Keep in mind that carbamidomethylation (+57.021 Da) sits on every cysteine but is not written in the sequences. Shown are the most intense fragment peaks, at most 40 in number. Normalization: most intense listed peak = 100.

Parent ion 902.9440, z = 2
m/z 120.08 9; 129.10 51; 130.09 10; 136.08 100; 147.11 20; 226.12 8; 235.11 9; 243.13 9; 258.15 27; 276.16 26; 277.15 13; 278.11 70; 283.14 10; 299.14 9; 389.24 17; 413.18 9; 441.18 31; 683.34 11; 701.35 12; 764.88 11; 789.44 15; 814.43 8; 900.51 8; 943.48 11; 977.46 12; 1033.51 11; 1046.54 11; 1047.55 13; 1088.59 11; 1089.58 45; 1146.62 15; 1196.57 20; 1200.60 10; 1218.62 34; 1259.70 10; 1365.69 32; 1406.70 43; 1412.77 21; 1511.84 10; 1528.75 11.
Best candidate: [Acetyl]-AYYFEGKDGTEIIEK, 90%
Formula: C83H121N17O28; Theoretical neutral mass: 1803.8567 Da; Measured neutral mass: 1803.873 Da; Residues whose order the peaks leave open: A1-Y2, G6-D8, G9-I12
Annotated peaks: Imm-F = 120.08 | y1-H2O = 129.10 | y1-NH3 = 130.09 | Imm-Y = 136.08 | y1 = 147.11 | int(EI) = 243.13 | y2-H2O = 258.15 | y2 = 276.16 | y3 = 389.24 | y12++ = 683.34 | y13++ = 764.88 | y7 = 789.44 | y10 = 1089.58 | y11-H2O = 1200.60 | y11 = 1218.62 | y12 = 1365.69 | y13 = 1528.75

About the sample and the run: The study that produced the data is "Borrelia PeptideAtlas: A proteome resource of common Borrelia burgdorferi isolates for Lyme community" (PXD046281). Sample source (organism): Borreliella burgdorferi. The sample: run type: fraction series; strain: B31-5A4; extract: total proteome, high pH reversed-phase fractionation; fraction: fraction 9.